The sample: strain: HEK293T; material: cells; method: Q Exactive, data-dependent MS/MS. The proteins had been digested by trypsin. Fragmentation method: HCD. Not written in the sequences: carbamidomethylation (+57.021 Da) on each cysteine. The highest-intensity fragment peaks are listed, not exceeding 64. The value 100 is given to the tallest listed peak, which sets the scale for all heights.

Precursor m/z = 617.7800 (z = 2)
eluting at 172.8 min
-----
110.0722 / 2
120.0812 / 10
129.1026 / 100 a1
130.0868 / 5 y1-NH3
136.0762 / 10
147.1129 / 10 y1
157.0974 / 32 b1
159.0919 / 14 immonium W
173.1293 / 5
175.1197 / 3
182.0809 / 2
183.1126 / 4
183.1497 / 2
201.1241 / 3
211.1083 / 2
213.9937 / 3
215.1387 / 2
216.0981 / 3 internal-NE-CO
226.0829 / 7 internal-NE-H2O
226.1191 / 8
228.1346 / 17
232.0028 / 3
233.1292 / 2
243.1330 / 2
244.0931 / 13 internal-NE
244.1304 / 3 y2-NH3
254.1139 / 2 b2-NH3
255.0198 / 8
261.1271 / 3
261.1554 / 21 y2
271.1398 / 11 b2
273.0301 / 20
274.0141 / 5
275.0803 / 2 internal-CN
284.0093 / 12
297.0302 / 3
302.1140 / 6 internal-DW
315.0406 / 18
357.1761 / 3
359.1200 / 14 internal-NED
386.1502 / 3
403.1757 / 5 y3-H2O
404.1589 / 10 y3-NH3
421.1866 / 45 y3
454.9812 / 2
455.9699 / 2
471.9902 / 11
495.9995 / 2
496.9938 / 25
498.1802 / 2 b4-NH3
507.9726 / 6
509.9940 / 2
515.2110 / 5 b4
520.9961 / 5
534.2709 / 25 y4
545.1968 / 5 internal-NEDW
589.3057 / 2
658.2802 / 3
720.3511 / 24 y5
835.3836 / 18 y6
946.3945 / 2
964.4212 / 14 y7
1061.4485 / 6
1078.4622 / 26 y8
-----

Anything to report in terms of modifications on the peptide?
Yes, namely carbamylation on the N-terminus.

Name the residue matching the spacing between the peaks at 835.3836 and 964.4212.
The match is glutamate (E): gap 129.0376, residue mass 129.0426.

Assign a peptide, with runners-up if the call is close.
[Carbamyl]-INEDWLCNK
Confidence in the match: near certain, 99%

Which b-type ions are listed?
b1, b2 and b4.

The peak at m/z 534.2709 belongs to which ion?
The signal at m/z 534.2709 corresponds to y4, namely the last 4 residues (LCNK), charge 1+.

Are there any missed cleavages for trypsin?
Missed cleavages: none.

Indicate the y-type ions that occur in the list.
y1, y2, y3, y4, y5, y6, y7 and y8.